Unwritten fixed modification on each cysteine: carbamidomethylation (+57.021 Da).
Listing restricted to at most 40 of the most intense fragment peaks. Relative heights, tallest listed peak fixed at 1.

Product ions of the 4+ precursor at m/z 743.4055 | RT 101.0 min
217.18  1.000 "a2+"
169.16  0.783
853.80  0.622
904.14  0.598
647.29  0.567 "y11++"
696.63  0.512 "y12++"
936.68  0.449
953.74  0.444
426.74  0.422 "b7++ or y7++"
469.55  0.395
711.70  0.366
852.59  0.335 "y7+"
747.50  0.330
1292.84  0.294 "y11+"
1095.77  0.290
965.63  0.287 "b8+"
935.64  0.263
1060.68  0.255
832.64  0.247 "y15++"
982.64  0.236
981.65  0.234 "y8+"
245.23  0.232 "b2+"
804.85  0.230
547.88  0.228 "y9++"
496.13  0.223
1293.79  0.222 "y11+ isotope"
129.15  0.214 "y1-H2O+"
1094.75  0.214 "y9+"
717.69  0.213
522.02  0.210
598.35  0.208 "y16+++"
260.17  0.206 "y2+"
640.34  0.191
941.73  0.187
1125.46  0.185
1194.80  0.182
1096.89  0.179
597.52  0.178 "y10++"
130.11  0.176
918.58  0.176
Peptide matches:
1) LMEVLHELVDQGNTVVVIEHNLEVIK (confidence 0.99)
Cleavages seen: 11 of 25 | Taxon: Methylorubrum extorquens | Observed mass: 2969.593 Da | Order not fixed by the main ion series: L1-M2, E3-L8, V9-D10, G12-T14, H20-V24, I25-K26

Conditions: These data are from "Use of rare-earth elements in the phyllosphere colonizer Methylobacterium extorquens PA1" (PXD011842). Sample: Methylorubrum extorquens PA1. Experimental condition: strain: PA1; material: bacterial cells. Peptides were produced with trypsin as the protease. Acquisition details: instrument Orbitrap Fusion, fragmentation HCD. MS2 resolution: low (0.5 m/z tolerance).